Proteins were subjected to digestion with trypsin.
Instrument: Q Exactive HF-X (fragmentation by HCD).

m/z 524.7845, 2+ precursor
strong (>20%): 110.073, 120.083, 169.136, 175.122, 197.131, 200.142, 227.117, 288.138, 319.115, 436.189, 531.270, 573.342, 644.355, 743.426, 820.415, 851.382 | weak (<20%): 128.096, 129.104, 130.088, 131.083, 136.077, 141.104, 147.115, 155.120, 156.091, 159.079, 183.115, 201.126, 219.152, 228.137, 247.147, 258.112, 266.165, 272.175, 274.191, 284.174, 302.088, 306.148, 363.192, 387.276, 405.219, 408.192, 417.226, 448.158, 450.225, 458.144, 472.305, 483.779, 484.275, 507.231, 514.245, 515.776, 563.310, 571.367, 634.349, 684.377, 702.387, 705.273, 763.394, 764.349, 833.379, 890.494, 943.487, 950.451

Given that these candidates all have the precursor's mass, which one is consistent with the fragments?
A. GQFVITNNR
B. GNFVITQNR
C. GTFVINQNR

Answer: C

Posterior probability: 90%
Fragment ions: imm F (120.083), a2 (131.083), b2 (159.079), y1 (175.122), b3-H2O (288.138), b3 (306.148), b4 (405.219), y3 (417.226), y4-NH3 (514.245), precursor-H2O^2+ (515.776), y4 (531.270), y5 (644.355), y6 (743.426), y7 (890.494)